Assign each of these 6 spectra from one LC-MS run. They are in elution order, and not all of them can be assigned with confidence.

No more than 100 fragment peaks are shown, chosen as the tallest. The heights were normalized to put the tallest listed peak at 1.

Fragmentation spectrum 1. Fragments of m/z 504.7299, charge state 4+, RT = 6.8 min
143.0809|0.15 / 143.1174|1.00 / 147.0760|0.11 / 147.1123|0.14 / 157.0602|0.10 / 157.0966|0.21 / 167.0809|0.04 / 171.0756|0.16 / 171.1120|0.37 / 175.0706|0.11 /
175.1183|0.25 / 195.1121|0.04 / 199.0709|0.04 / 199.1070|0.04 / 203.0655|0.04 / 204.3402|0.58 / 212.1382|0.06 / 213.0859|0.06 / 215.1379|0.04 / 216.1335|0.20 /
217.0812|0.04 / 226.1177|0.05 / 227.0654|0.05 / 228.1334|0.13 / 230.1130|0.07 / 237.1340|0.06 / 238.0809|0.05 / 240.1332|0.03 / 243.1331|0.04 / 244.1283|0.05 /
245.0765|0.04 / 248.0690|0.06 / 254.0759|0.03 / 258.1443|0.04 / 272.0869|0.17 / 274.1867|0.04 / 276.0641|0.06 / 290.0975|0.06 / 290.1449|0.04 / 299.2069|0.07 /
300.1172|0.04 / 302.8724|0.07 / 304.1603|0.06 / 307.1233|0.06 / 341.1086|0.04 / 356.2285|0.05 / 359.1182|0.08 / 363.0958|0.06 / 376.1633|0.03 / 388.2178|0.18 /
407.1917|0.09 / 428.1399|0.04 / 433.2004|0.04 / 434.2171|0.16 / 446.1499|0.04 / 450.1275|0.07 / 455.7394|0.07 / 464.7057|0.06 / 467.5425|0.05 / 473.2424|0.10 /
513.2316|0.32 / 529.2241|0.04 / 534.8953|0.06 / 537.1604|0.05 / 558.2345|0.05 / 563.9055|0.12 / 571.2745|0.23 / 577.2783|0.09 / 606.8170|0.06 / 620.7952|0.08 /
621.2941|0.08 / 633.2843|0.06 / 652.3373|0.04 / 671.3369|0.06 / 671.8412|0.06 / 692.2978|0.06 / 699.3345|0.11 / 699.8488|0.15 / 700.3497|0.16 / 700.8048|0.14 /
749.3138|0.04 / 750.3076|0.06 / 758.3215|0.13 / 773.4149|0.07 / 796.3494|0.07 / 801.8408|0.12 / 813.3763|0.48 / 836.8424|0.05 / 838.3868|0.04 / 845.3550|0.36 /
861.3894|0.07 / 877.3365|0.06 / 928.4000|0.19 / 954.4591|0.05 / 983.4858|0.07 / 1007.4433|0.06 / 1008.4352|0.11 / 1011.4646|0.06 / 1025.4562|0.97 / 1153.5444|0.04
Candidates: unidentified

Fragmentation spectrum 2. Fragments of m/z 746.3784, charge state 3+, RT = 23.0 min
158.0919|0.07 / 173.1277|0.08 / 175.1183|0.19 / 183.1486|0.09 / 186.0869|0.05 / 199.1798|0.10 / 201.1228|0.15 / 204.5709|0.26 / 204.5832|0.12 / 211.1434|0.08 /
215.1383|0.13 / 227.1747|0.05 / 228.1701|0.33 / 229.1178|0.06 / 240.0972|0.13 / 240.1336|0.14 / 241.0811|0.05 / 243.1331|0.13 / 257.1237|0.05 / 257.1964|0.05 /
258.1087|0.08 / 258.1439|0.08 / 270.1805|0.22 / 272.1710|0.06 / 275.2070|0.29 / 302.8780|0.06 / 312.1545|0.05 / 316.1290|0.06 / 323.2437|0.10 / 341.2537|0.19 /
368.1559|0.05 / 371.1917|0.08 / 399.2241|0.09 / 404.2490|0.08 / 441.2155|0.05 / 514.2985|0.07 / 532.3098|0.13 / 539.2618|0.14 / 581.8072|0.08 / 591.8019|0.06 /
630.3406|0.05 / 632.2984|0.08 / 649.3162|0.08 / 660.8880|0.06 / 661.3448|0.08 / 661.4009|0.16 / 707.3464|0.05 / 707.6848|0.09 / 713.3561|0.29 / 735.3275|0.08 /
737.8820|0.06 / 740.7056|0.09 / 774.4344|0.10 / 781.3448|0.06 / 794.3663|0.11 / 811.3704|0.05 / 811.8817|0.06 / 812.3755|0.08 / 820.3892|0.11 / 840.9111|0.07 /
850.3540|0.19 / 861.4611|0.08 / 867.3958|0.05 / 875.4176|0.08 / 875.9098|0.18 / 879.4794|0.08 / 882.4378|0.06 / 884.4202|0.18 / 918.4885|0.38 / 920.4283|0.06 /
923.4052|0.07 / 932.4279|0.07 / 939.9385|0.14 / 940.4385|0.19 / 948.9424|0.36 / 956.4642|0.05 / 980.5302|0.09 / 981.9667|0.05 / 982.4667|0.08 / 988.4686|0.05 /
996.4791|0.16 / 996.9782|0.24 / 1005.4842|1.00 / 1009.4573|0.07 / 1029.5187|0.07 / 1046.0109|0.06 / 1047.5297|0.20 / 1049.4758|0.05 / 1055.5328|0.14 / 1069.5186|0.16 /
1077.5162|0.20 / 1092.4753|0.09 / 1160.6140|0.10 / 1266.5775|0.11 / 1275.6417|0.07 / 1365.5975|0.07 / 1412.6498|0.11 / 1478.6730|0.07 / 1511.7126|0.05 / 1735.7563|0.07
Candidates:
1) VKLEQQVDDLEGSLEQEKK plus a sodium ion in place of a proton (+21.982 Da), site not determined, probability 90%
Annotated peaks: y17++ (1005.4842), y8 (918.4885), y16++ (948.9424), b2 (228.1701), y2 (275.2070), y18+++ (713.3561), y17-NH3++ (996.9782), y9 (1047.5297), b9 (1077.5162), y16-H2O++ iso1 (940.4385), b3 (341.2537), y15-NH3++ (875.9098), y15++ (884.4202), y17-H2O++ (996.4791), SL internal (201.1228), b9++ (539.2618), y16-H2O++ (939.9385), y4 (532.3098), LE internal (243.1331), EQ-H2O internal (240.0972), LE-CO internal (215.1383), y12 (1412.6498), y14++ (820.3892), y10 (1160.6140), y6 (774.4344), b3-H2O (323.2437), parent-NH3+++ (740.7056), y4-NH3++ (258.1439), y7 (861.4611), y5 (661.3448), EQ internal (258.1087), LEQ internal (371.1917), SL-CO internal (173.1277), b2-NH3 (211.1434), y15-H2O++ (875.4176), y3 (404.2490), b17++ iso1 (982.4667), y11++ (649.3162), y4-H2O (514.2985), y9-H2O (1029.5187), y14-NH3++ (811.8817), b18++ (1046.0109), y13 (1511.7126), QQ internal (257.1237), y2-H2O (257.1964), b17++ (981.9667)

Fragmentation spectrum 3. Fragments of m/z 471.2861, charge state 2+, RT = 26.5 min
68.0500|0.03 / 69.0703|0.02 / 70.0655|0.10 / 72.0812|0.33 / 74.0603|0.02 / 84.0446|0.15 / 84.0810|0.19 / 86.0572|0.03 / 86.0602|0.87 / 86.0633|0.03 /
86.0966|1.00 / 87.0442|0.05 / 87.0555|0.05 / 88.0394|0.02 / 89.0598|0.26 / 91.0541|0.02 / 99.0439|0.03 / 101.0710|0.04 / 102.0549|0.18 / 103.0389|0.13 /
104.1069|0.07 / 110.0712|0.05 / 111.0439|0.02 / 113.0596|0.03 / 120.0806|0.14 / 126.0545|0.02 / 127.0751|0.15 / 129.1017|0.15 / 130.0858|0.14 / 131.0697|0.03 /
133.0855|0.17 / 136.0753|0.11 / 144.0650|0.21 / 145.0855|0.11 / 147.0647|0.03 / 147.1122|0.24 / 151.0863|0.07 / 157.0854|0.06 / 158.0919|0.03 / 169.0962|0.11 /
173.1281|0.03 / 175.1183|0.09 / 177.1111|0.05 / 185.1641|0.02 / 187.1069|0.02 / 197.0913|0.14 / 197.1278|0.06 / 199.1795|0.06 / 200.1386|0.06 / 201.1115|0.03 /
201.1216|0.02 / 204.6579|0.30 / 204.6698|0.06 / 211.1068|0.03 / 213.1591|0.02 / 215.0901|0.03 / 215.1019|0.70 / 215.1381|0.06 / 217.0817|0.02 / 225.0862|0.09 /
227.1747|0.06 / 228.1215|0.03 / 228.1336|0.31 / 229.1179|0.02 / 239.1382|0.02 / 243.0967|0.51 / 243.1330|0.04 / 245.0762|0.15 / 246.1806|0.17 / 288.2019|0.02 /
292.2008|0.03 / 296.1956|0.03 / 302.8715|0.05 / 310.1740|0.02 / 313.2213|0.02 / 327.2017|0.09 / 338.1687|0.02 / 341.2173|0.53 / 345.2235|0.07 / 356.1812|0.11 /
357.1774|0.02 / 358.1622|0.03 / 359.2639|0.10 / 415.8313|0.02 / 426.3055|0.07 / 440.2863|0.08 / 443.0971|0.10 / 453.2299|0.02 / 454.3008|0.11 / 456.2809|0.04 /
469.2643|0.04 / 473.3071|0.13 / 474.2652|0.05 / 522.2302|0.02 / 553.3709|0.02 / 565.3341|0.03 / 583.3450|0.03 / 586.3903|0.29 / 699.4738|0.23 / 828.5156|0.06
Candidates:
1) [+42.0106]-AEILNLVK, probability 80%
2) something unlisted, probability 20%
Annotated peaks: Imm-L/I (86.0966), a1 (86.0602), a2 (215.1019), ILN internal (341.2173), b2 (243.0967), Imm-V (72.0812), LN internal (228.1336), y5 (586.3903), y1 (147.1122), y6 (699.4738), Imm-K-NH3 (84.0810), Imm-E (102.0549), y2 (246.1806), Imm-E-H2O (84.0446), y1-H2O (129.1017), y1-NH3 (130.0858), y4 (473.3071), b3 (356.1812), ILNL internal (454.3008), y3 (359.2639), b2-H2O (225.0862), NLV internal (327.2017), LNLV internal (440.2863), IL internal (227.1747), LN-CO internal (200.1386), EI-CO internal (215.1381), y7 (828.5156), IL-CO internal (199.1795), Imm-N (87.0555), b4 (469.2643), EI internal (243.1330), y4-NH3 (456.2809), LV-CO internal (185.1641), LV internal (213.1591), b3-H2O (338.1687)

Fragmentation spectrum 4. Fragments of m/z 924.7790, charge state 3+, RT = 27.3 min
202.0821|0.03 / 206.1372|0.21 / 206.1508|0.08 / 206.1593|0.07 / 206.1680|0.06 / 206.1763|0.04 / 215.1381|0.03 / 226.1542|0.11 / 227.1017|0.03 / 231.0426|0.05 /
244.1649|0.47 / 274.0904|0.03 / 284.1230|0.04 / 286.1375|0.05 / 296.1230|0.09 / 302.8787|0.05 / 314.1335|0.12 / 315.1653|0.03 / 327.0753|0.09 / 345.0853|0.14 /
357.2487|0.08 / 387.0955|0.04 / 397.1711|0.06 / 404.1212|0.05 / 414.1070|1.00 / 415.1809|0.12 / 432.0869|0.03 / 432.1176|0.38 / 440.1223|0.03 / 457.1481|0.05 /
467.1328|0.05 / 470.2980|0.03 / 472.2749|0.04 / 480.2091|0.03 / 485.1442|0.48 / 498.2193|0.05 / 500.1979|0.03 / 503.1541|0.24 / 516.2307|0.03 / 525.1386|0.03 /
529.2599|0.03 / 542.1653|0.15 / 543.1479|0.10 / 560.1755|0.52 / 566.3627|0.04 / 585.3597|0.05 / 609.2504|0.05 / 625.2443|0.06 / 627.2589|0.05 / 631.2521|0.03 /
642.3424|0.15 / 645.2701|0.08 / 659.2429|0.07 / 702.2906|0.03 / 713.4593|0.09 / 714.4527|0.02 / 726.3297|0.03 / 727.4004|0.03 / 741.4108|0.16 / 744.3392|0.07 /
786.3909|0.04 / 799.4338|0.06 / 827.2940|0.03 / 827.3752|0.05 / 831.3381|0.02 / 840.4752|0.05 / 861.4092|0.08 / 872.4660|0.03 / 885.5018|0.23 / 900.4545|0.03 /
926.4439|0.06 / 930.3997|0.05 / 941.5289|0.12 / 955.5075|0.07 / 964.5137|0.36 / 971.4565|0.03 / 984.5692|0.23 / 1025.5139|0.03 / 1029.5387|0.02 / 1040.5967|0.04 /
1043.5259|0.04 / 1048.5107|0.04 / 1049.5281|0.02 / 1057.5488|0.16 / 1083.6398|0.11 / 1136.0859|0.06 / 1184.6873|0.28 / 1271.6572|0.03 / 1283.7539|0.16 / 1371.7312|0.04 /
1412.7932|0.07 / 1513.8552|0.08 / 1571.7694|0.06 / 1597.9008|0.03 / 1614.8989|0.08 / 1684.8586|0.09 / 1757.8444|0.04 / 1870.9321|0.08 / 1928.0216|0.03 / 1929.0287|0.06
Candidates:
1) C[+39.9949]SNSAGVGEPSETTEVTVVGDKLDIPK, probability 75%
2) something unlisted, probability 25%
Annotated peaks: b4-H2O (414.1070), b6 (560.1755), b5-H2O (485.1442), y2 (244.1649), b4 (432.1176), y18++ (964.5137), y11 (1184.6873), b5 (503.1541), y8 (885.5018), y9 (984.5692), y12 (1283.7539), y20++ (1057.5488), b6-H2O (542.1653), b3 (345.0853), PSET internal (415.1809), EPS internal (314.1335), y10 (1083.6398), y2-H2O (226.1542), b6-NH3 (543.1479), b3-H2O (327.0753), EPS-H2O internal (296.1230), y6 (713.4593), y3 (357.2487), y15 (1614.8989), PSETTE internal (645.2701), y14 (1513.8552), b7 (659.2429), y13 (1412.7932), y18-H2O++ (955.5075), y18 iso1 (1929.0287), y15-NH3++ (799.4338), a4 (404.1212), y5 (585.3597), b2 (231.0426), VGE internal (286.1375), y4 (472.2749), GEP internal (284.1230), PSETT internal (516.2307), SAGV internal (315.1653), y16++ (872.4660), y18 (1928.0216), a7 (631.2521), SN internal (202.0821), EP internal (227.1017), KLDI internal (470.2980), b9-H2O (827.2940)

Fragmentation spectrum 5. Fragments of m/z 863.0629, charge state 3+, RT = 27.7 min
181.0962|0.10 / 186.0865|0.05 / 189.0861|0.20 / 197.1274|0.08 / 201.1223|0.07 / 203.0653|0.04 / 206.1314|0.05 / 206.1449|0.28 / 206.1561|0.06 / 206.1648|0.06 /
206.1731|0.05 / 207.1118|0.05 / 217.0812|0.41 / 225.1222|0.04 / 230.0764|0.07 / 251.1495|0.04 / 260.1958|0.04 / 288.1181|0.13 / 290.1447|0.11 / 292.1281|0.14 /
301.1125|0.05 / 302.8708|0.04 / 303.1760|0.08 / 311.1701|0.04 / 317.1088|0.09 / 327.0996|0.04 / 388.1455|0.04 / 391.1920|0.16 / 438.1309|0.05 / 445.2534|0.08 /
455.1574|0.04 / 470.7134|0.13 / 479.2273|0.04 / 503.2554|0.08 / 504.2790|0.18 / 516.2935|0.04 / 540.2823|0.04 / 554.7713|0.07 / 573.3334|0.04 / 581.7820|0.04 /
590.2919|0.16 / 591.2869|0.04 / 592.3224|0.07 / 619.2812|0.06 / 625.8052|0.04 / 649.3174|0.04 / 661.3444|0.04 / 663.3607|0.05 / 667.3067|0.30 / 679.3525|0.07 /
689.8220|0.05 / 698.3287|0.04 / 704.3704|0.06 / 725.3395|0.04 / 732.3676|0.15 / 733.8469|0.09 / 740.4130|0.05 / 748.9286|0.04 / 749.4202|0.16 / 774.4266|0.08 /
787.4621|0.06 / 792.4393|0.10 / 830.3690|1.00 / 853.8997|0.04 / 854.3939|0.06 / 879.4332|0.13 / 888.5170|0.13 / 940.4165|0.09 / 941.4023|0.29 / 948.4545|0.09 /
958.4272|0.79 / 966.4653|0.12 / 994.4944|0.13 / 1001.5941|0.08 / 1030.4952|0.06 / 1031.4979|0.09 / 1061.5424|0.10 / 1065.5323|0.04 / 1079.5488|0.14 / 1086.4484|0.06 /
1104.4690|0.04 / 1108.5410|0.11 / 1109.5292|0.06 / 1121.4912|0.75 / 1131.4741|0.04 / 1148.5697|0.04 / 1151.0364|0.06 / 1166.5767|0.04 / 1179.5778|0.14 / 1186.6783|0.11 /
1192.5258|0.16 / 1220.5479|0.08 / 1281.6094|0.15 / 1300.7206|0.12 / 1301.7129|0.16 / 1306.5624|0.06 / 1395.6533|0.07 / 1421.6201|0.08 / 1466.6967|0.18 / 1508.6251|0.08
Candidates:
1) SEAPPHIFSISDNAYQYM[+31.9898]LTDR, probability 90%
Annotated peaks: y6 (830.3690), y7 (958.4272), y8 (1121.4912), b2 (217.0812), y5 (667.3067), y7-NH3 (941.4023), a2 (189.0861), b14 (1466.6967), y4 (504.2790), y9 (1192.5258), y3 (391.1920), b12 (1281.6094), b7 (732.3676), b10 (1079.5488), YQ internal (292.1281), b3 (288.1181), b8 (879.4332), y7-H2O++ (470.7134), b9 (966.4653), y2 (290.1447), b10-H2O (1061.5424), SDN internal (317.1088), y7-H2O (940.4165), b14++ (733.8469), b9-H2O (948.4545), y12 (1508.6251), PPHI internal (445.2534), PPHIF internal (592.3224), SI internal (201.1223), DN internal (230.0764), b13 (1395.6533), PPHIFS internal (679.3525), y10 (1306.5624), b6 (619.2812), a7 (704.3704), b13-NH3++ (689.8220), DNA internal (301.1125), NA internal (186.0865), a6 (591.2869), b13++ (698.3287), SD internal (203.0653), HI internal (251.1495), b11 (1166.5767), b14-NH3++ (725.3395), QYM[+31.9898] internal (455.1574), YM[+31.9898] internal (327.0996), SDNA internal (388.1455), b11-H2O (1148.5697), b10++ (540.2823), y8-NH3 (1104.4690)

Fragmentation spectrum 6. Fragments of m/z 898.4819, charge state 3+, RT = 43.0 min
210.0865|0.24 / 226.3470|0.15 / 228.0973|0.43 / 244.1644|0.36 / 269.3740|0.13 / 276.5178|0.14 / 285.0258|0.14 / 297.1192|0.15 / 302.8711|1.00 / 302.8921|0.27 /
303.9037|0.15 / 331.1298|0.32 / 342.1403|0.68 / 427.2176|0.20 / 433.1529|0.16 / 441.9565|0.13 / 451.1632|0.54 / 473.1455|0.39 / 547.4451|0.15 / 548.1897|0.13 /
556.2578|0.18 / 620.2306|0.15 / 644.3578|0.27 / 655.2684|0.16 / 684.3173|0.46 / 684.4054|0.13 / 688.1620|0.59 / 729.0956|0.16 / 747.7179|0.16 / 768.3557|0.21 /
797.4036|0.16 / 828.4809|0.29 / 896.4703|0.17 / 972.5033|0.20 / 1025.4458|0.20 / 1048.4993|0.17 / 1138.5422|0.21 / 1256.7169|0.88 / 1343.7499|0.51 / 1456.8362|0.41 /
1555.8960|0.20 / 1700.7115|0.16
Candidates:
1) [+42.0106]-NANPSELEQIVLSPAFILAAESLPK, probability 85%
2) something unlisted, probability 15%
Annotated peaks: y12 (1256.7169), b3 (342.1403), y13 (1343.7499), PSELEQ internal (684.3173), b2 (228.0973), y14 (1456.8362), y2 (244.1644), y8 (828.4809), y6 (644.3578), b2-H2O (210.0865), b7 (768.3557), b10 (1138.5422), PSEL internal (427.2176), b9 (1025.4458), y15 (1555.8960), PSELE internal (556.2578), b6 (655.2684)

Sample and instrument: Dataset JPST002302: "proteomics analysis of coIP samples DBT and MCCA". The sample was sourced from Mus musculus. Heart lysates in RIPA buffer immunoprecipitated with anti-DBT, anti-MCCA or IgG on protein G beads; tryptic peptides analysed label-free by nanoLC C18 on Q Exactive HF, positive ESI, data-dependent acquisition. The sample: genotype: wild type; treatment: anti-MCCA antibody pull-down. Proteolytic enzyme: trypsin. Ion dissociation was performed by HCD.